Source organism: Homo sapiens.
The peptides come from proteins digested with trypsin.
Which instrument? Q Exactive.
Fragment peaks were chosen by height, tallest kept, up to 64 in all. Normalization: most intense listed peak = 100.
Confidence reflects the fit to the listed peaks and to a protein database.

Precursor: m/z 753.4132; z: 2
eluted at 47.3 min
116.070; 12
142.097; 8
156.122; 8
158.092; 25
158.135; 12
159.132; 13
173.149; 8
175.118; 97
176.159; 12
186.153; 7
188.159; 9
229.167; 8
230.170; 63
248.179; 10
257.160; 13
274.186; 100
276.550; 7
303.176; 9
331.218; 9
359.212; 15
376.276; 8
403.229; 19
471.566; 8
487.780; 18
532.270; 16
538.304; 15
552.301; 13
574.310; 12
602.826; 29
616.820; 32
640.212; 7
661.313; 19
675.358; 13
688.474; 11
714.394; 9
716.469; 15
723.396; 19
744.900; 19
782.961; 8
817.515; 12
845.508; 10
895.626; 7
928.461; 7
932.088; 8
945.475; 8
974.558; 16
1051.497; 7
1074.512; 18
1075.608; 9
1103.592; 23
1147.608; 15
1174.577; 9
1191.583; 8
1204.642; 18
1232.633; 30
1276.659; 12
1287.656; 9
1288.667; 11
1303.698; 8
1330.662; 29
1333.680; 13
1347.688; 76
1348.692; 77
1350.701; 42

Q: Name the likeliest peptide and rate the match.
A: (tmt)-EK(tmt)EEEEVR, 99%

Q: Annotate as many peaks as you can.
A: 158.092 y1-17 | 175.118 y1 | 230.170 cleaved tag | 257.160 y2-17 | 274.186 y2 | 331.218 a1 | 359.212 b1 | 403.229 y3 | 487.780 b4(2+) | 532.270 y4 | 552.301 b5(2+) | 574.310 y7(2+) | 616.820 b6(2+) | 661.313 y5 | 688.474 a2 | 716.469 b2 | 744.900 prec-17(2+) | 817.515 a3 | 845.508 b3 | 974.558 b4 | 1103.592 b5 | 1147.608 y7 | 1204.642 a6 | 1232.633 b6

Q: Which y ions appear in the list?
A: y1, y2, y3, y4, y5 and y7.

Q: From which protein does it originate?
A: DnaJ homolog subfamily C member 2 (DNAJC2, Q99543), residues 325 to 332.

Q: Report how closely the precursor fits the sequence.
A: A theoretical m/z of 753.4142 puts the error at -1.4 ppm.

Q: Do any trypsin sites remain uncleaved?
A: Yes: after K2 (1 in all).